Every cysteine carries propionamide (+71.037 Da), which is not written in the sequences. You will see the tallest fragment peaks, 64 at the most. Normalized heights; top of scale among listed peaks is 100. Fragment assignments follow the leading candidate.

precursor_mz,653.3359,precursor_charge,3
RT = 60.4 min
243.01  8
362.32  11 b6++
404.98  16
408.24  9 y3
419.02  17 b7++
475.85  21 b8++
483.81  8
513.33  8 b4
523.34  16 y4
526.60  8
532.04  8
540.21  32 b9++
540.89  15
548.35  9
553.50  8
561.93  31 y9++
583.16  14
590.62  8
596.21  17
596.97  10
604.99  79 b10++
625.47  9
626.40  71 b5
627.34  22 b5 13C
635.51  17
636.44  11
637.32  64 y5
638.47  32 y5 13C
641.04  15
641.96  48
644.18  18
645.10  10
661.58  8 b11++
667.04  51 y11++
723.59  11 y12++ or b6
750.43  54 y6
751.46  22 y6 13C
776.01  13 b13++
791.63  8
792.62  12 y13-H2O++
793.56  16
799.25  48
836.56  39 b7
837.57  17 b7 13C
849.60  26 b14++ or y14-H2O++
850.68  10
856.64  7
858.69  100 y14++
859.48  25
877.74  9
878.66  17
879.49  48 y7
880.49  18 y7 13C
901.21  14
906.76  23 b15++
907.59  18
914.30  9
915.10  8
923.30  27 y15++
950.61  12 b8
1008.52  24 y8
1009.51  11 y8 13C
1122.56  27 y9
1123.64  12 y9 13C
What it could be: {"IENRIPINEEINDFNK": "high"}
Modified residues: none | Molecular formula: C85H136N24O29 | Bonds covered: 13 of 15 | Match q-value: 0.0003 | Protein: Riboflavin biosynthesis protein RibBA (ribBA, Q186Q4) | Organism: Clostridioides difficile | Neutral mass: 1956.986 Da | Stretches of unproven order: N3-R4, F14-N15

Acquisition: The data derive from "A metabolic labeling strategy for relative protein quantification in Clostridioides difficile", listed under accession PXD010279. The sample derives from Clostridioides difficile 630. Sample details: strain: 630Δerm; material: cells; extract: cytosolic protein fraction; medium: brain heart infusion (BHI) complex medium; time: late exponential phase; internal standard: 15N-labelled cells grown on 15N-CDCM. Digestion enzyme: trypsin. Instrument used: LTQ Orbitrap Velos. Fragmentation used: CID. Fragments were measured at unit resolution, so match them within 0.5 m/z.